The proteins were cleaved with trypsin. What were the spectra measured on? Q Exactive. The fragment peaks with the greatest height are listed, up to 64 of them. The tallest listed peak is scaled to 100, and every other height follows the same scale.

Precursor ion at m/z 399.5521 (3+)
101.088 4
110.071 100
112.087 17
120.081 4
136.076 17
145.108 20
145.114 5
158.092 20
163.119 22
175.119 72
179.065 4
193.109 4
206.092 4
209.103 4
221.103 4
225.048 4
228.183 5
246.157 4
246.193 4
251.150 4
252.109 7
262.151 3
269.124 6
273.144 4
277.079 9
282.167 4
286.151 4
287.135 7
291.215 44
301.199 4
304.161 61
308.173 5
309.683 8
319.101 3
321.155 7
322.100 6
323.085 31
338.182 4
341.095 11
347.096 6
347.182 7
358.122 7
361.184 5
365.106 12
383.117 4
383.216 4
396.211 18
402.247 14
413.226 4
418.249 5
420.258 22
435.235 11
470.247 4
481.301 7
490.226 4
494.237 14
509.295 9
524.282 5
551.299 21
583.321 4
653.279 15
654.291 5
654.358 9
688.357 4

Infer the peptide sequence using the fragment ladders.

Since the precursor at m/z 399.5521 has charge 3+, its neutral mass is 1195.634 Da.

y ladder, read from the C-terminal end, beginning with water plus a proton (19.018):
y1 291.215: +272.197 = K(+144.10)
y2 420.258: +129.043 = E
y3 551.299: +131.041 = M
y4 688.357: +137.058 = H
Last y ion to whole peptide (MH+): 508.28 = an unassigned stretch

We read the b series from the N-terminus, starting from a proton (1.007):
b1 282.167: +281.160 = H with the terminal +144.10
b2 396.211: +114.044 = N
b3 509.295: +113.084 = L/I

The matched peptide is [iTRAQ4plex]-HNLHMEK[iTRAQ4plex], calculated mass 1195.638 Da. The masses do not tell L from I, so that choice is not read from the ladders.

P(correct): 99%
Fragment annotation: H immonium = 110.071 | whole tag = 145.108 | b1 = 282.167 | y1 = 291.215 | b2 = 396.211 | y2-H2O = 402.247 | y2 = 420.258 | a3 = 481.301 | b3 = 509.295 | y3 = 551.299 | y4 = 688.357